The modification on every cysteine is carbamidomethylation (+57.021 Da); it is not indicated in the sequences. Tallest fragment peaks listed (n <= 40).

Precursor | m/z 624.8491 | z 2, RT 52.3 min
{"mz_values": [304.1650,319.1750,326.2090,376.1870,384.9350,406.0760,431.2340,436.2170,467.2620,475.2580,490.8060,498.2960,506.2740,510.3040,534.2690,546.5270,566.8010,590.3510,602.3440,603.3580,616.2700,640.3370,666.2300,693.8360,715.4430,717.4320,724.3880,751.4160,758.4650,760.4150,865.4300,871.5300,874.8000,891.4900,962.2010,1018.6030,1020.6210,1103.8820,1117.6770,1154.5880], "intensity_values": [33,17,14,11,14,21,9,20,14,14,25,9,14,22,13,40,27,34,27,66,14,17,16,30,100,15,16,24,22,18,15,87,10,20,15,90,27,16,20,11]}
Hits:
1) MVFGVIDLINK (probable)
Theoretical neutral mass: 1247.6948 Da | Precursor mass error: -8.9 ppm | Intensity explained: 33% | Bond coverage: 5 of 10 | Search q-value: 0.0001 | Source protein: 1-aminocyclopropane-1-carboxylate deaminase (SAMN05444388_11382, A0A1M5UB21) | Species: Flavobacterium johnsoniae | Residues the ladder does not order: G4-V5, D7-K11
Labelled peaks: {"y6": 715.44, "y9": 1018.60, "y8": 871.53, "y5": 602.34, "y10": 1117.68, "b5": 534.27}

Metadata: Sampled organism(s): Flavobacterium johnsoniae. Proteolysis was carried out with trypsin. The instrument in this experiment was timsTOF Pro.